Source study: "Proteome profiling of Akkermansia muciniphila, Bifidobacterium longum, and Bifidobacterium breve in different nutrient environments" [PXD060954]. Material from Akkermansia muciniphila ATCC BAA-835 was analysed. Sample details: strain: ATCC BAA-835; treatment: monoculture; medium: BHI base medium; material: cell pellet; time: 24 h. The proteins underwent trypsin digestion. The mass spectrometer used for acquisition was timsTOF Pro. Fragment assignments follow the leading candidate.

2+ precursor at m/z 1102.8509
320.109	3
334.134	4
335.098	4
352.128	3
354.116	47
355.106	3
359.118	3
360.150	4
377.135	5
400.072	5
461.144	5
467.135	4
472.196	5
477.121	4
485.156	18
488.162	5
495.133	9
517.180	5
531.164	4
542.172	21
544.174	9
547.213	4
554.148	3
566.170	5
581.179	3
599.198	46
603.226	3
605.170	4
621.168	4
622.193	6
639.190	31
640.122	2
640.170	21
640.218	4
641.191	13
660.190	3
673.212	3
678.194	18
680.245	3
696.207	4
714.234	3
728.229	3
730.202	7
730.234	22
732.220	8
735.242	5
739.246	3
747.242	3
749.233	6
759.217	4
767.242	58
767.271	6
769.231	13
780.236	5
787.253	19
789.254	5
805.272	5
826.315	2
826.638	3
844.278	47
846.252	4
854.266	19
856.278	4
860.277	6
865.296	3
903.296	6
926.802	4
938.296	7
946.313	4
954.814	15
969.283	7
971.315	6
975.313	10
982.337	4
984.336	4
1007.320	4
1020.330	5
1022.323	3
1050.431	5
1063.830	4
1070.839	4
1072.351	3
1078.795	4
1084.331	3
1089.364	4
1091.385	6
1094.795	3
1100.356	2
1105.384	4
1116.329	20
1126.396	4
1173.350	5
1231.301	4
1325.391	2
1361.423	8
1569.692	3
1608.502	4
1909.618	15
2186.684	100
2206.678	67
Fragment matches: [(354.116, "y3"), (485.156, "y4"), (542.172, "y5"), (599.198, "y6"), (730.234, "y7"), (787.253, "y8"), (844.278, "y9"), (975.313, "y10"), (1089.364, "y12"), (335.098, "b3"), (495.133, "b4"), (639.190, "b6"), (696.207, "b7"), (767.242, "b8"), (854.266, "b9"), (1116.329, "b11"), (1173.350, "b12"), (1361.423, "b14"), (477.121, "b4-H2O"), (621.168, "b6-H2O"), (678.194, "b7-H2O"), (749.233, "b8-H2O"), (467.135, "a4"), (739.246, "a8"), (320.109, "int MGM")]
Candidate sequences:
* SC[+57.0215]SC[+57.0215]GSGASDM[+15.9949]GGMGGMGGMGMM[+15.9949] (0.70)
* SC[+57.0215]SC[+57.0215]GSGASDM[+15.9949]GGMGGMGGMGM[+15.9949]M (0.25)
Positional isomers that this scan does not fully resolve.
Precursor neutral mass: 2203.687 Da